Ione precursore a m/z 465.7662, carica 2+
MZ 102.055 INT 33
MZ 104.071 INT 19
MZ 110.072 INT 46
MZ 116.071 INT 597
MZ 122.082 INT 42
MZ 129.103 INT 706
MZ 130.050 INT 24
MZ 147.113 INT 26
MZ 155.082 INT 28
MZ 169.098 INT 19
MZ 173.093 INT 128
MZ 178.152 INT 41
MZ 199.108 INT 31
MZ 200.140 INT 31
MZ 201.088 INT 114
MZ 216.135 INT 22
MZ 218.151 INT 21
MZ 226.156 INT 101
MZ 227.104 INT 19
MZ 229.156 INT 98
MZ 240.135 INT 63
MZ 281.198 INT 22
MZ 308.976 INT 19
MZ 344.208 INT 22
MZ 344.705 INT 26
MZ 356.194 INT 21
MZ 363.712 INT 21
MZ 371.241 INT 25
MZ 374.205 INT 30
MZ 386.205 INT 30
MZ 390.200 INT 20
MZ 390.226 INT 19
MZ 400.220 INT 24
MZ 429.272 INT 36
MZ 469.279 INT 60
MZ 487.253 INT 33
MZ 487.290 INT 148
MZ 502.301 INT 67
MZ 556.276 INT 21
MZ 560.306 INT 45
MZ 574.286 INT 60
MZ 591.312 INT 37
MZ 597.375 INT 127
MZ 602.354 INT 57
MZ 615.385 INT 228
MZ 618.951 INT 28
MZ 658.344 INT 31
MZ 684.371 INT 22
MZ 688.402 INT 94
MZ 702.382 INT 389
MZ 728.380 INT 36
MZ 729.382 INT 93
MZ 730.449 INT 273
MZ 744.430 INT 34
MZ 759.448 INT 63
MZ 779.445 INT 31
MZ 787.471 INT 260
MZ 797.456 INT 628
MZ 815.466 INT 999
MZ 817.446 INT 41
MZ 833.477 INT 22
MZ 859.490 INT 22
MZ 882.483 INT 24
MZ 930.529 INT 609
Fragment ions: 116.071 y1+ | 229.156 y2+ | 602.354 y6+ | 730.449 y7+ | 859.490 y8+ | 201.088 b2+ | 386.205 b4+ | 487.253 b5+ | 574.286 b6+ | 702.382 b7+ | 815.466 b8+ | 556.276 b6-H2O+ | 684.371 b7-H2O+ | 797.456 b8-H2O+ | 173.093 a2+ | 787.471 a8+ | 930.529 precursor+ | 216.135 internal-SK | 374.205 internal-KGTS | 102.055 imm. E
Hits:
1) AEKGTSKLP: 0.99
Modifications: none | Molecular formula: C40H71N11O14 | Monoisotopic mass: 929.5182 Da | Intensity explained: 62% | Bonds covered: 8 of 8 | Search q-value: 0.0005 | Measured neutral mass: 929.518 Da | Stretches of unproven order: none

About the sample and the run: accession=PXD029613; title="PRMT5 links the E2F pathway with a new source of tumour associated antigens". Sample organism: Homo sapiens. Sample details: strain: HCT116; material: colon cancer cells. Take into account that no protease digestion was applied to these peptides. Measurements were performed with Orbitrap Fusion Lumos as the instrument.